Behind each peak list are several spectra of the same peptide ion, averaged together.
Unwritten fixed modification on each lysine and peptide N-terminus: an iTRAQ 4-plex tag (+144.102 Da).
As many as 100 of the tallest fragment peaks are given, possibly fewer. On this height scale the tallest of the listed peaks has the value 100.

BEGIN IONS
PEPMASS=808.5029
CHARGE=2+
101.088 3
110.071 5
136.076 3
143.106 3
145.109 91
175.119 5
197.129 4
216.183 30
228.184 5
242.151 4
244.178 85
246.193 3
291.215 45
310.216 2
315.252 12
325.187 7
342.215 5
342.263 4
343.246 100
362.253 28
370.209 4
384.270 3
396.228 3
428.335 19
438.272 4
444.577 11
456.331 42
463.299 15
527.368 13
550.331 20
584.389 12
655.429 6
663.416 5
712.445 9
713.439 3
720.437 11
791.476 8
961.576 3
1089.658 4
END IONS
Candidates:
- VVIAGAGLAGLSTAK (prob. 0.99)
Elemental formula: C67[13C]6H130N18[15N]2O20 | Calculated mass: 1614.9912 Da | Share of listed intensity explained: 88% | Bond coverage: 14 of 14
Annotation:
145.11  whole tag
216.18  a1
242.15  internal IAG
244.18  b1
291.22  y1
315.25  a2
343.25  b2
362.25  y2
428.34  a3
456.33  b3
463.30  y3
527.37  b4
550.33  y4
584.39  b5
655.43  b6
663.42  y5
712.45  b7
713.44  b7+i
720.44  y6
791.48  y7
961.58  y9

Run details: The sample was obtained from Arabidopsis thaliana. Fragmentation mode: HCD.